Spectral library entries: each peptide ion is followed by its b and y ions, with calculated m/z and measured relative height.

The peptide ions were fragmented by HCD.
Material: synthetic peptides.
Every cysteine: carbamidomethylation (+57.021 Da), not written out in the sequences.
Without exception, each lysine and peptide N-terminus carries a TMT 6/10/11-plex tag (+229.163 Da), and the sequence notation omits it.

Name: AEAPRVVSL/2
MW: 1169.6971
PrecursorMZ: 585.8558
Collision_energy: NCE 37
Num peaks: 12
132.102 111 y1
219.134 555 y2
301.207 333 b1
377.724 888 b5^2
427.258 222 b6^2
430.250 666 b2
476.793 333 b7^2
501.287 999 b3
520.309 333 b8^2
670.425 222 y6
741.462 555 y7
870.504 222 y8

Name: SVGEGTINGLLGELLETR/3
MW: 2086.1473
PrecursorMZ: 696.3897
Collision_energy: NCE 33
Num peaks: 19
175.119 95 y1
276.167 238 y2
405.209 166 y3
416.271 95 b2
473.292 48 b3
518.293 190 y4
602.335 95 b4
631.377 238 y5
659.356 143 b5
760.404 666 b6
817.441 999 y7
873.488 214 b7
930.525 523 y8
987.531 71 b8
1043.609 48 y9
1044.552 333 b9
1100.631 119 y10
1157.636 95 b10
1214.674 119 y11

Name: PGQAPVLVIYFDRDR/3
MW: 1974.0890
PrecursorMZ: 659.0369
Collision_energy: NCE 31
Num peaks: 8
175.119 666 y1
223.627 999 y3^2
583.340 333 b4
779.461 500 b6
892.545 333 b7
900.996 999 b14^2
991.614 333 b8
1529.857 166 b12

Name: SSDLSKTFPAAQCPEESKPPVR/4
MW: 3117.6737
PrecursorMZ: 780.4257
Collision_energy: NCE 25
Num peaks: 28
175.119 140 y1
413.279 30 y5^2
456.795 210 y6^2
468.293 210 y4
519.261 430 b3
521.316 210 y7^2
538.821 150 b6^2
589.345 70 b7^2
598.984 50 y14^3
632.345 40 b4
634.364 140 y9^2
662.879 779 b8^2
711.406 130 b9^2
714.379 90 y10^2
746.924 80 b10^2
782.443 90 b11^2
800.775 60 y17^3
829.786 70 y18^3
846.472 250 b12^2
867.481 999 y19^3
884.470 509 b18^3
897.972 689 y14^2
926.487 250 b13^2
971.506 80 y15^2
982.195 230 b21^3
1022.030 60 y16^2
1039.535 140 b15^2
1104.056 180 b16^2

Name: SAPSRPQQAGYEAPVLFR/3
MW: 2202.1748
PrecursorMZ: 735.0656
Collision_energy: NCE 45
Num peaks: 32
175.119 999 y1
316.200 30 y5^2
317.202 500 b1
322.187 180 y2
364.716 60 b5^2
388.239 839 b2
435.271 130 y3
477.272 60 b7^2
485.292 30 b3
534.340 50 y4
541.301 100 b8^2
572.324 170 b4
576.820 70 b9^2
605.331 440 b10^2
631.393 210 y5
686.862 340 b11^2
702.430 360 y6
728.425 50 b5
738.386 80 y13^2
751.383 849 b12^2
786.902 250 b13^2
816.436 20 y14^2
825.478 30 b6
831.472 100 y7
835.428 40 b14^2
908.479 60 y16^2
994.536 60 y8
1051.557 180 y9
1122.594 150 y10
1250.653 80 y11
1475.764 160 y13
1501.760 40 b12